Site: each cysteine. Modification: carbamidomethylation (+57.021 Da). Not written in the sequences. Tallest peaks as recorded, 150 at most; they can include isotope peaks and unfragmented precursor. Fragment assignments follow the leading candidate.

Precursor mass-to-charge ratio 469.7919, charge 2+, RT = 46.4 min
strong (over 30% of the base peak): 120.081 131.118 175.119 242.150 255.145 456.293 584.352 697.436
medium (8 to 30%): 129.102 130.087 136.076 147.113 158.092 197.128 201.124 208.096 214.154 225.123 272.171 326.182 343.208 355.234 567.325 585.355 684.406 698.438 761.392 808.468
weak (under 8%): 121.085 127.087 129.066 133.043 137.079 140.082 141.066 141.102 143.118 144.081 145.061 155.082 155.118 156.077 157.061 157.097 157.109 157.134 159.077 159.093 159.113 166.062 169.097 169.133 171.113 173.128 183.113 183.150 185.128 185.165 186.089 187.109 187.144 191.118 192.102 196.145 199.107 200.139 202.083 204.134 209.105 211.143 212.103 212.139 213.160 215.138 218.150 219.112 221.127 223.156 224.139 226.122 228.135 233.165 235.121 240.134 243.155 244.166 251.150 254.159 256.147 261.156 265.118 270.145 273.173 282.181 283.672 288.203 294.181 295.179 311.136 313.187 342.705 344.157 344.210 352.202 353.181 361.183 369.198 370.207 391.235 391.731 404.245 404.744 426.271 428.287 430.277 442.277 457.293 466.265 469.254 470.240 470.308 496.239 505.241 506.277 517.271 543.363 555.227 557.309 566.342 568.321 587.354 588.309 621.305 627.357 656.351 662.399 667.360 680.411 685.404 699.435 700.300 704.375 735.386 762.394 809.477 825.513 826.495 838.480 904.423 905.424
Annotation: 175.119 y1 | 272.171 y2 | 343.208 y3 | 456.293 y4 | 584.352 y5 | 697.436 y6 | 242.150 b2 | 355.234 b3 | 157.109 y1-H2O | 158.092 y1-NH3 | 254.159 y2-H2O | 255.145 y2-NH3 | 326.182 y3-NH3 | 567.325 y5-NH3 | 680.411 y6-NH3 | 808.468 y7-NH3 | 224.139 b2-H2O | 225.123 b2-NH3 | 466.265 b4-NH3 | 214.154 a2 | 141.102 internal AP-CO | 157.134 internal LA-CO | 169.097 internal AP | 185.128 internal LA | 282.181 internal LAP | 313.187 internal QLA | 370.207 internal QIQ | 426.271 internal IQLA | 243.155 b2 isotope | 256.147 y2-NH3 isotope | 273.173 y2 isotope | 344.210 y3 isotope | 457.293 y4 isotope | 585.355 y5 isotope | 698.438 y6 isotope | 809.477 y7-NH3 isotope
Proposed peptide: LQIQLAPR
Posterior probability: 0.99
Modifications: none; Error: -1.8 ppm; Matched intensity: 49%; Neutral mass: 937.569 Da

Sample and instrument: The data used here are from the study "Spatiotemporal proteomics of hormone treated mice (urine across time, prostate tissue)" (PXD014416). Sample source (organism): Mus musculus. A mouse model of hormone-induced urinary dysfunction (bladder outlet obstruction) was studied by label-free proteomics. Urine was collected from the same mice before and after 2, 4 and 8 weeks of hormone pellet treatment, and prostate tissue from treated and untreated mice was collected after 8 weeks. Sample conditions: material: prostate; treatment: untreated; time: 8 weeks. The protein sample was treated with trypsin for digestion. The spectra come from Q Exactive, and fragmentation was by HCD.